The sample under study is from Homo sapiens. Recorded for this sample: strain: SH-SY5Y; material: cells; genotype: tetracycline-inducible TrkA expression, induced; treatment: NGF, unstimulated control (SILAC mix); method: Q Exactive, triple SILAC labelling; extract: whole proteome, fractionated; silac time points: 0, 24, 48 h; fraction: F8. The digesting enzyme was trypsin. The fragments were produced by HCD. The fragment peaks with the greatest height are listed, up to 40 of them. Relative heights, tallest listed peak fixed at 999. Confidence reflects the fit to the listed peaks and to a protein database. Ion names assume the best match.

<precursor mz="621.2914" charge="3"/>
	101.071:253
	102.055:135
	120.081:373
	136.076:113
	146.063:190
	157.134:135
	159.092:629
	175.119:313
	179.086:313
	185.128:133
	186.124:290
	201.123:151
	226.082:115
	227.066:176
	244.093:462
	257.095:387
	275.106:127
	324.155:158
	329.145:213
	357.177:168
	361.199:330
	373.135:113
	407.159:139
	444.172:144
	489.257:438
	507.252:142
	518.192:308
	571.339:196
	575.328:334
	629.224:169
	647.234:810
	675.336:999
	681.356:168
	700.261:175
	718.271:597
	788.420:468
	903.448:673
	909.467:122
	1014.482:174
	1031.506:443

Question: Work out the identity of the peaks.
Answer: 175.119 is y1+ | 361.199 is y2+ | 489.257 is y3+ | 675.336 is y4+ | 788.420 is y5+ | 903.448 is y6+ | 1031.506 is y7+ | 275.106 is b2+ | 518.192 is b4+ | 647.234 is b5+ | 718.271 is b6+ | 1014.482 is y7-NH3+ | 507.252 is y7-H2O++ | 257.095 is b2-H2O+ | 629.224 is b5-H2O+ | 700.261 is b6-H2O+ | 146.063 is a1+ | 157.134 is AI-CO internal | 185.128 is AI internal | 244.093 is DQ internal | 329.145 is QEA internal | 357.177 is IQD internal | 373.135 is DQE internal | 444.172 is DQEA internal | 101.071 is imm(Q) | 102.055 is imm(E) | 159.092 is imm(W)

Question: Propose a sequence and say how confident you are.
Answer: (ac)-MTDQEAIQDLWQWR [very strong]

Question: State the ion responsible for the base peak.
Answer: The ion y4+ accounts for m/z 675.336: the last 4 residues (WQWR), charge 1+.

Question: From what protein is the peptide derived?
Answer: Nucleophosmin (NPM1, P06748), residues 278 to 291.

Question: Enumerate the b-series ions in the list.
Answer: b2, b4, b5 and b6.

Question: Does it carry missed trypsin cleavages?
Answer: Zero missed sites.